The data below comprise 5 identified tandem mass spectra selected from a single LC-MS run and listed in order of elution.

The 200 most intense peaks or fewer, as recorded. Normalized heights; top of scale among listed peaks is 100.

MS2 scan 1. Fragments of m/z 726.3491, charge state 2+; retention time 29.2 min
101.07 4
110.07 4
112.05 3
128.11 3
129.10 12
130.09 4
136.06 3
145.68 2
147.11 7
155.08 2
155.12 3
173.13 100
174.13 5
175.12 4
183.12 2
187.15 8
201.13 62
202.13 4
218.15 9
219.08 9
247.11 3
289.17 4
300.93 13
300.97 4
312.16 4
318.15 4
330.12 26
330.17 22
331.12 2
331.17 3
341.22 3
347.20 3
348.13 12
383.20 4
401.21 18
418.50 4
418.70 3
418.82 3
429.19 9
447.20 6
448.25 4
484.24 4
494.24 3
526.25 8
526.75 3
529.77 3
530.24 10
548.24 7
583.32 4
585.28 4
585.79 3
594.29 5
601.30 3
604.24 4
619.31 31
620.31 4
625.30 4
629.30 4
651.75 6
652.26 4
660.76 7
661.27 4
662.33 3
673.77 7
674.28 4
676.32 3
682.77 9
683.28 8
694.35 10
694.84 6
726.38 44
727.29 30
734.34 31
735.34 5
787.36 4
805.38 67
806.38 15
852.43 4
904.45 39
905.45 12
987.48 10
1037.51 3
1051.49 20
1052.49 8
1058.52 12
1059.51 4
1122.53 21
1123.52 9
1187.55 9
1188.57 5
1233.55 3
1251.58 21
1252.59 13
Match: TVEAM[Oxidation]VADGNTEAK 99%
Explained intensity: 70% | Neutral mass: 1450.684 Da
Matched peaks:
m/z 129.10: y1-18
m/z 130.09: y1-17
m/z 147.11: y1
m/z 173.13: a2
m/z 174.13: a2 iso1
m/z 183.12: b2-18
m/z 201.13: b2
m/z 202.13: b2 iso1
m/z 218.15: y2
m/z 219.08: AM[Oxidation] internal
m/z 247.11: M[Oxidation]V internal
m/z 312.16: b3-18
m/z 318.15: AM[Oxidation]V internal
m/z 330.12: EAM[Oxidation]-18 internal
m/z 330.17: b3
m/z 331.12: EAM[Oxidation]-18 internal iso1
m/z 331.17: b3 iso1
m/z 347.20: y3
m/z 348.13: EAM[Oxidation] internal
m/z 383.20: b4-18
m/z 401.21: b4
m/z 447.20: VEAM[Oxidation] internal
m/z 526.25: y10^2
m/z 530.24: b5-18
m/z 548.24: b5
m/z 583.32: b6-64
m/z 601.30: y6-18
m/z 619.31: y6
m/z 629.30: b6-18
m/z 694.35: precursor-64^2
m/z 734.34: y7
m/z 735.34: y7 iso1
m/z 787.36: y8-18
m/z 805.38: y8
m/z 806.38: y8 iso1
m/z 904.45: y9
m/z 905.45: y9 iso1
m/z 987.48: y10-64
m/z 1051.49: y10
m/z 1052.49: y10 iso1
m/z 1058.52: y11-64
m/z 1122.53: y11
m/z 1233.55: y12-18
m/z 1251.58: y12
m/z 1252.59: y12 iso1

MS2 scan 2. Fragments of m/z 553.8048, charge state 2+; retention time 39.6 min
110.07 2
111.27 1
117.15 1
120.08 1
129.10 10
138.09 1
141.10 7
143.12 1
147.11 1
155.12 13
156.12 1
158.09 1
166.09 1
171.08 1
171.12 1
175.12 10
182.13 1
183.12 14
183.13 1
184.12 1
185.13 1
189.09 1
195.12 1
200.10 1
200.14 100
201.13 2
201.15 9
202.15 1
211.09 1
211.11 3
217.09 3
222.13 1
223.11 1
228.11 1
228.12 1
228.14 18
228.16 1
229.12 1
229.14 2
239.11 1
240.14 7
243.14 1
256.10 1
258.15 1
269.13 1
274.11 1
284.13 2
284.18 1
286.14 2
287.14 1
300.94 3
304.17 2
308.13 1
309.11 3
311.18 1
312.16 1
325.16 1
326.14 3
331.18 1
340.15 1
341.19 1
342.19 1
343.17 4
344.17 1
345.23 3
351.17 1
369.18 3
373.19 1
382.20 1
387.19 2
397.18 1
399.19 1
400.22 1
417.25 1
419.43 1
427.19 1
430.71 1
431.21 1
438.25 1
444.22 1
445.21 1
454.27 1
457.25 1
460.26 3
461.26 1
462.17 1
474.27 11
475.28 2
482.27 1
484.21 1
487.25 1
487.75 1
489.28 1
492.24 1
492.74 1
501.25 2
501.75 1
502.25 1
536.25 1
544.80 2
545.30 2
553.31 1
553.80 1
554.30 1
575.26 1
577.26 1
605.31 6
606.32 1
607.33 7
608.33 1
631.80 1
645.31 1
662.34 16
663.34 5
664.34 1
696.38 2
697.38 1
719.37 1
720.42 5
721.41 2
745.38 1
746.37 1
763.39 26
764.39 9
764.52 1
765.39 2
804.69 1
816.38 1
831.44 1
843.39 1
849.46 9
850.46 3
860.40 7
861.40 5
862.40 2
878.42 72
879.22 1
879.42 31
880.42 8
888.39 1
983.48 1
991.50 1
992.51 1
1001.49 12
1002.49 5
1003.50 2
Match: EKELFDAVR 90%
Explained intensity: 13% | Neutral mass: 1105.595 Da
Matched peaks:
m/z 120.08: Imm-F
m/z 158.09: y1-17
m/z 175.12: y1
m/z 240.14: b2-18
m/z 258.15: b2
m/z 304.17: y5^2
m/z 345.23: y3
m/z 369.18: b3-18
m/z 387.19: b3
m/z 460.26: y4
m/z 461.26: y4 iso1
m/z 482.27: b4-18
m/z 489.28: y8^2
m/z 544.80: precursor-18^2
m/z 545.30: precursor-18^2 iso1
m/z 553.80: precursor^2
m/z 607.33: y5
m/z 608.33: y5 iso1
m/z 720.42: y6
m/z 721.41: y6 iso1
m/z 831.44: y7-18
m/z 849.46: y7
m/z 850.46: y7 iso1

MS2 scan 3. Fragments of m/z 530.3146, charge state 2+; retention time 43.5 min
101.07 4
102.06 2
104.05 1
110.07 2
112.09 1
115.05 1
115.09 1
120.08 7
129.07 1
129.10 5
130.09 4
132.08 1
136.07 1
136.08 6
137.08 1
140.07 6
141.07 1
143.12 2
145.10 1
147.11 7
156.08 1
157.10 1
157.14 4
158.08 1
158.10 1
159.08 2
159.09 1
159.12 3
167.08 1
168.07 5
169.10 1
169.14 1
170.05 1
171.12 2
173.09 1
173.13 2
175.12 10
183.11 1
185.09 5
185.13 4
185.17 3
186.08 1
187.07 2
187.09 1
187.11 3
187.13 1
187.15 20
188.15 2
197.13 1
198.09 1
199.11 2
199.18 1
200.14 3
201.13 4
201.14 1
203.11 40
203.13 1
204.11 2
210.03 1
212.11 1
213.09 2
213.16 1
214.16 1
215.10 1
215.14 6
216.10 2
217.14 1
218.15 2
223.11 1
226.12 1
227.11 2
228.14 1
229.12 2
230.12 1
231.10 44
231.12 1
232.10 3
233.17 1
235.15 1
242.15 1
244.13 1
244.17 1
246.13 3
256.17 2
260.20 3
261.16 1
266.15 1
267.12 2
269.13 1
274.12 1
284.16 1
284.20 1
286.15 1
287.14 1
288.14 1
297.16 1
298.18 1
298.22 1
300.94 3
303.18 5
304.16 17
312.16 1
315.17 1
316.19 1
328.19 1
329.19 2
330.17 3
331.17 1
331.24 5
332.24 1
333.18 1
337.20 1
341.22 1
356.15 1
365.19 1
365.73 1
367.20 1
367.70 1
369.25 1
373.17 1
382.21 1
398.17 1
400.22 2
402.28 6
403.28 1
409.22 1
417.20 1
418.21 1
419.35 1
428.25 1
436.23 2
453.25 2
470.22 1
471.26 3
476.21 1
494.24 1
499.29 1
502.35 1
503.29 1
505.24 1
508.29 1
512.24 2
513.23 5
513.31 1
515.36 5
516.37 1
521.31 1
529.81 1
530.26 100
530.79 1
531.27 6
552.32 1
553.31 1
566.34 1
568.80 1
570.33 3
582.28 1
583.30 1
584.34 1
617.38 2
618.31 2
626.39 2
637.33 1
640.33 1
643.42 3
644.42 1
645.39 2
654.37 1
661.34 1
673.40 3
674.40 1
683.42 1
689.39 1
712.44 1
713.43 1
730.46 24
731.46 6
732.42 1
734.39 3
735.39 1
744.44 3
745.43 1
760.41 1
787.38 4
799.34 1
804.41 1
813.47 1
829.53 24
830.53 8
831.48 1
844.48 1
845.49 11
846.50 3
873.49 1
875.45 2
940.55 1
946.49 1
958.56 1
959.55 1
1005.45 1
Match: TEVSQLAALK 99%
Explained intensity: 39% | Neutral mass: 1058.615 Da
Matched peaks:
m/z 101.07: Imm-Q
m/z 102.06: Imm-E
m/z 129.10: y1-18
m/z 130.09: y1-17
m/z 147.11: y1
m/z 157.14: LA-28 internal
m/z 159.12: VS-28 internal
m/z 169.10: VS-18 internal
m/z 185.13: LA internal
m/z 187.11: VS internal
m/z 198.09: SQ-18 internal
m/z 201.13: EV-28 internal
m/z 203.11: a2
m/z 204.11: a2 iso1
m/z 213.09: b2-18
m/z 214.16: QL-28 internal
m/z 216.10: SQ internal
m/z 229.12: EV internal
m/z 231.10: b2
m/z 232.10: b2 iso1
m/z 242.15: QL internal
m/z 256.17: LAA internal
m/z 260.20: y2
m/z 297.16: VSQ-18 internal
m/z 312.16: b3-18
m/z 315.17: VSQ internal
m/z 329.19: SQL internal
m/z 330.17: b3
m/z 331.24: y3
m/z 332.24: y3 iso1
m/z 365.73: y7^2
m/z 369.25: LAAL internal
m/z 400.22: SQLA internal
m/z 402.28: y4
m/z 403.28: y4 iso1
m/z 417.20: b4
m/z 515.36: y5
m/z 516.37: y5 iso1
m/z 521.31: precursor-18^2
m/z 626.39: y6-17
m/z 643.42: y6
m/z 644.42: y6 iso1
m/z 713.43: y7-17
m/z 730.46: y7
m/z 731.46: y7 iso1
m/z 829.53: y8
m/z 830.53: y8 iso1
m/z 940.55: y9-18
Apparently also in the isolation window: TITAGIGLDAK (2+), giving b2 215.14, y2 218.15, b3 316.19, y3 333.18, y5 503.29, y8 744.44

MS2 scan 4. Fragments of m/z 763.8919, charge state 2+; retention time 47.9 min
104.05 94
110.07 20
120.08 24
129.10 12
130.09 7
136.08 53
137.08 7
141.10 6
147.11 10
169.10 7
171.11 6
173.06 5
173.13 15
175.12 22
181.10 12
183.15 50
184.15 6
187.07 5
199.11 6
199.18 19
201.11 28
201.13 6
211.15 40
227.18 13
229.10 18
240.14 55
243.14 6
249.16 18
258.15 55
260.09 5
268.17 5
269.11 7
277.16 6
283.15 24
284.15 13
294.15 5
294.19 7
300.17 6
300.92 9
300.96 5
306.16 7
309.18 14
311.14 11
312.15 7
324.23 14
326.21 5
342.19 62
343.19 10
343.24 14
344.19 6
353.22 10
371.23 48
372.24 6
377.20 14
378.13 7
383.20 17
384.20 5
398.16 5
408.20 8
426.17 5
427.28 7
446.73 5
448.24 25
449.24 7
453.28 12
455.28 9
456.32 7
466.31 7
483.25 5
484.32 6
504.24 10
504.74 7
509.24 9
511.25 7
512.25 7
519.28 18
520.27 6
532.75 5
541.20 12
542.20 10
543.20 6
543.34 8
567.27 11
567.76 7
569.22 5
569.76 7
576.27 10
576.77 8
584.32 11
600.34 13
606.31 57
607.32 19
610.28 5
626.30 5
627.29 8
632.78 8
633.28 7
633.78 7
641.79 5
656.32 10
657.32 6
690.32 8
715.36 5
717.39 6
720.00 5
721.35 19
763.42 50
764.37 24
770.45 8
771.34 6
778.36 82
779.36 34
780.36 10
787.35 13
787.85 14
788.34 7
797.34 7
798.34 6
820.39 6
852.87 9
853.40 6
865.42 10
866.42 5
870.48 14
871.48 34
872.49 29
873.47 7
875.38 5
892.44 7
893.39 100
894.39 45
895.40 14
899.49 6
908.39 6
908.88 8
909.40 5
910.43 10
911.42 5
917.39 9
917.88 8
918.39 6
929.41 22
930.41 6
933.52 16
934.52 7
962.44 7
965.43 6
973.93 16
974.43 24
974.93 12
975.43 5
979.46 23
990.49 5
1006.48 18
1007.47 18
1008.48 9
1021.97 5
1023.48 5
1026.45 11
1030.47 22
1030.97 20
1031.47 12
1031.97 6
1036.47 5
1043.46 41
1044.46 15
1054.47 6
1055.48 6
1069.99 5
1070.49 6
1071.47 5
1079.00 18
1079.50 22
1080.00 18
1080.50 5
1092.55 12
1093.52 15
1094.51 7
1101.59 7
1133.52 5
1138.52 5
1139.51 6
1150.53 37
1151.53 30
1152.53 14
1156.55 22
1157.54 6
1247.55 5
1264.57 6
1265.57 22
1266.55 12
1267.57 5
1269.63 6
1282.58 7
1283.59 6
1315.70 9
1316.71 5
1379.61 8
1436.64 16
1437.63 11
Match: GSILINGTDFTNM[Oxidation]K 99%
Explained intensity: 20% | Neutral mass: 1525.769 Da
Matched peaks:
m/z 104.05: Imm-M
m/z 120.08: Imm-F
m/z 129.10: y1-18
m/z 130.09: y1-17
m/z 147.11: y1
m/z 240.14: b3-18
m/z 258.15: b3
m/z 294.15: y2
m/z 343.24: a4
m/z 353.22: b4-18
m/z 371.23: b4
m/z 372.24: b4 iso1
m/z 408.20: y3
m/z 456.32: a5
m/z 466.31: b5-18
m/z 484.32: b5
m/z 509.24: y4
m/z 656.32: y5
m/z 657.32: y5 iso1
m/z 771.34: y6
m/z 929.41: y8
m/z 979.46: y9-64
m/z 1043.46: y9
m/z 1044.46: y9 iso1
m/z 1092.55: y10-64
m/z 1139.51: y10-17
m/z 1156.55: y10
m/z 1157.54: y10 iso1
m/z 1269.63: y11

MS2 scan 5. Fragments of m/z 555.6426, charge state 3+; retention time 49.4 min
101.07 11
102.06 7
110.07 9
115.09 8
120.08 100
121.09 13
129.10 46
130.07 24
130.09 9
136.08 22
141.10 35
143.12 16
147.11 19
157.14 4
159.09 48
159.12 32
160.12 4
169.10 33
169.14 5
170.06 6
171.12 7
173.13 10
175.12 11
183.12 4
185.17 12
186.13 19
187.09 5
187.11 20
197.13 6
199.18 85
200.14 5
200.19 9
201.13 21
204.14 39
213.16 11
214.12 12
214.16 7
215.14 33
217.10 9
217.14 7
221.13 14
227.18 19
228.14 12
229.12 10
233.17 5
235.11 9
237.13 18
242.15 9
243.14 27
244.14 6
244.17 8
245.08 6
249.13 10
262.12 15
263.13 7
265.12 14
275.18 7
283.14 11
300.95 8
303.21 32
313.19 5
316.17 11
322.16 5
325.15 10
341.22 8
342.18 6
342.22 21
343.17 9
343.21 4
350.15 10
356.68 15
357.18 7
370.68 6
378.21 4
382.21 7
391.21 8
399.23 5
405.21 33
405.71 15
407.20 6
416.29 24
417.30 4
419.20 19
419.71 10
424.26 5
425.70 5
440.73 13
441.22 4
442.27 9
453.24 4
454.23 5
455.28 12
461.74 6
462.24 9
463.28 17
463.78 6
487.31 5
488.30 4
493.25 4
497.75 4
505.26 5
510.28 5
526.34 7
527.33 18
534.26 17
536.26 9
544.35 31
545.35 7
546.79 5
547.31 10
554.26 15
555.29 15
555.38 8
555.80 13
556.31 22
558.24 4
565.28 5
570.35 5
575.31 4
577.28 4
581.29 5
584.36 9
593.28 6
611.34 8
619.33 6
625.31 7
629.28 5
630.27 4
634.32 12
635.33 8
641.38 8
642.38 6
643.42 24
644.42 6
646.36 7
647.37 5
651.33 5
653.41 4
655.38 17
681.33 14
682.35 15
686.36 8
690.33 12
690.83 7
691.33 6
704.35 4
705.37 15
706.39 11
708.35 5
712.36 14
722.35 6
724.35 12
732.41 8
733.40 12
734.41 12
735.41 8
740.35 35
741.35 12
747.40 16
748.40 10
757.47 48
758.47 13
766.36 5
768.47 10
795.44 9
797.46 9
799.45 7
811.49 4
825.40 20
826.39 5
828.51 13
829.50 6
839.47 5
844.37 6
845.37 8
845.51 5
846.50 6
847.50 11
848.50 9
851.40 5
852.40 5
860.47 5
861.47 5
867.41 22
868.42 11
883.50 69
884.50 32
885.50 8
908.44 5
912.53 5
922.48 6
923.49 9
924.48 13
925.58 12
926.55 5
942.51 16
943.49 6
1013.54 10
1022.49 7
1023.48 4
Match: FDKYWPANVQIVGK 99%
Explained intensity: 31% | Neutral mass: 1663.906 Da
Matched peaks:
m/z 101.07: Imm-Q
m/z 120.08: Imm-F
m/z 121.09: Imm-F iso1
m/z 129.10: y1-18
m/z 130.09: y1-17
m/z 136.08: Imm-Y
m/z 147.11: y1
m/z 159.09: Imm-W
m/z 186.13: y2-18
m/z 187.11: y2-17
m/z 204.14: y2
m/z 235.11: a2
m/z 283.14: PAN internal
m/z 303.21: y3
m/z 341.22: VQI internal
m/z 370.68: b5^2
m/z 382.21: PANV internal
m/z 391.21: b3
m/z 407.20: DKY internal
m/z 416.29: y4
m/z 417.30: y4 iso1
m/z 419.20: b6^2
m/z 463.28: y9^2
m/z 463.78: y9^2 iso1
m/z 510.28: PANVQ internal
m/z 527.33: y5-17
m/z 536.26: b4-18
m/z 544.35: y5
m/z 545.35: y5 iso1
m/z 575.31: KYWP internal
m/z 593.28: DKYW internal
m/z 625.31: b10^2
m/z 643.42: y6
m/z 644.42: y6 iso1
m/z 712.36: a5
m/z 740.35: b5
m/z 741.35: b5 iso1
m/z 757.47: y7
m/z 758.47: y7 iso1
m/z 828.51: y8
m/z 908.44: b7
m/z 1022.49: b8

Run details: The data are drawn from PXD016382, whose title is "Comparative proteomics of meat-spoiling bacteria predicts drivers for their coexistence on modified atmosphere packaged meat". Sample details: material: bacterial cells; medium: meat simulation medium; time: exponential growth phase. The protein sample was treated with trypsin for digestion. Acquired on Q Exactive HF-X with HCD.